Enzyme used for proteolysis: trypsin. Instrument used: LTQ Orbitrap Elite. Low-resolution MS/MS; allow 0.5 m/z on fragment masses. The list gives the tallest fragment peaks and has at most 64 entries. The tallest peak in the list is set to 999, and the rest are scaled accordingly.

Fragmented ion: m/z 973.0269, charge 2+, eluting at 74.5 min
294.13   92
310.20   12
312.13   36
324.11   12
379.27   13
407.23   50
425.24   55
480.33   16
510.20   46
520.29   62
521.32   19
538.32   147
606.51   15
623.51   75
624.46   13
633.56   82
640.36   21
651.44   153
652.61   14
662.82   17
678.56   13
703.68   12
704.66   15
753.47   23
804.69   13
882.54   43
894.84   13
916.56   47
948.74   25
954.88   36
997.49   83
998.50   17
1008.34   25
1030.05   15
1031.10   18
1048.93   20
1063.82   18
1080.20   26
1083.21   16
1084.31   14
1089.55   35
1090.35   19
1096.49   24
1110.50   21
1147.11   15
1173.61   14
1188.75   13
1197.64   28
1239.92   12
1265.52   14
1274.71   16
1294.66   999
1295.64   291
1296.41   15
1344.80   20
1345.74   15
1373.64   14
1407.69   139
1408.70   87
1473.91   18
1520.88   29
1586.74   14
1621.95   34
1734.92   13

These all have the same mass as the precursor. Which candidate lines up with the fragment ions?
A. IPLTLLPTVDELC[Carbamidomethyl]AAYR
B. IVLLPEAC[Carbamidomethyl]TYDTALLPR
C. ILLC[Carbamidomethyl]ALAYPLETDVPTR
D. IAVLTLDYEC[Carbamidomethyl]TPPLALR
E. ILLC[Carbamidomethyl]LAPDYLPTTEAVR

A fits best. b and y ions with a match: 20 for A, 5 for B, 2 for C, 3 for D and 1 for E.

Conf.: high
Labelled peaks:
b(4)-H2O: 407.23
b(4): 425.24
b(5)-H2O: 520.29
b(5)-H2O 13C: 521.32
b(5): 538.32
a(6): 623.51
b(6)-H2O: 633.56
y(5): 640.36
b(6): 651.44
b(6) 13C: 652.61
y(6): 753.47
y(7): 882.54
y(16)^2: 916.56
b(9): 948.74
y(8): 997.49
y(8) 13C: 998.50
y(9): 1096.49
y(10): 1197.64
y(11): 1294.66
y(11) 13C: 1295.64
y(12): 1407.69
y(12) 13C: 1408.70
y(13): 1520.88
y(14): 1621.95